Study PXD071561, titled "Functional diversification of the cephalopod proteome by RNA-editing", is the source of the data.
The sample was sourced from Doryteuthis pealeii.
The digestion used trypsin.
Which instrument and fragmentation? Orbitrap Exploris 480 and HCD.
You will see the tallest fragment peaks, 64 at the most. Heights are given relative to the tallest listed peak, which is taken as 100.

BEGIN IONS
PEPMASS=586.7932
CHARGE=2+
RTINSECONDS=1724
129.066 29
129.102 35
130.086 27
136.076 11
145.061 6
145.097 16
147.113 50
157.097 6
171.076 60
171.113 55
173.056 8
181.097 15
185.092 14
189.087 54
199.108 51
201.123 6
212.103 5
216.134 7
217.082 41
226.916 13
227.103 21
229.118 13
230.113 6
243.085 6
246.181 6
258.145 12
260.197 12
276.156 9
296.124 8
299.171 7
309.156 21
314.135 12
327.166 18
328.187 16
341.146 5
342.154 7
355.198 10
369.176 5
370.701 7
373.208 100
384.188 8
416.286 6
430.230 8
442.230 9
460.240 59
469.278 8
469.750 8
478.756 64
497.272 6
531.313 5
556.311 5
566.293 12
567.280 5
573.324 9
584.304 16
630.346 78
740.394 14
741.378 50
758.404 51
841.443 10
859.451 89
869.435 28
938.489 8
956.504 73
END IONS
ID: TDPTQGLSPEK (99%)
Theoretical neutral mass: 1171.5721 Da | Precursor error: -0.2 ppm | Intensity explained: 80% | Cleavages seen: 9 of 10 | Order not shown by the fragments: T1-D2
Fragment assignments: y1-H2O at 129.102, y1-NH3 at 130.086, y1 at 147.113, internal-SP-CO at 157.097, internal-GL at 171.113, internal-PT-H2O at 181.097, internal-SP at 185.092, a2 at 189.087, internal-PT at 199.108, internal-LS at 201.123, internal-TQ-H2O at 212.103, b2 at 217.082, internal-PE at 227.103, internal-TQ at 230.113, y2-H2O at 258.145, y2 at 276.156, b3-H2O at 296.124, internal-QGL at 299.171, internal-PTQ-H2O at 309.156, b3 at 314.135, internal-PTQ at 327.166, y3-H2O at 355.198, y7-H2O++ at 370.701, y3 at 373.208, internal-PTQG at 384.188, y8++ at 430.230, y4-H2O at 442.230, y4 at 460.240, y9-H2O++ at 469.750, y9++ at 478.756, internal-PTQGL at 497.272, y5 at 573.324, internal-PTQGLS at 584.304, y6 at 630.346, y7-H2O at 740.394, y7-NH3 at 741.378, y7 at 758.404, y8-H2O at 841.443, y8 at 859.451, y9-H2O at 938.489, y9 at 956.504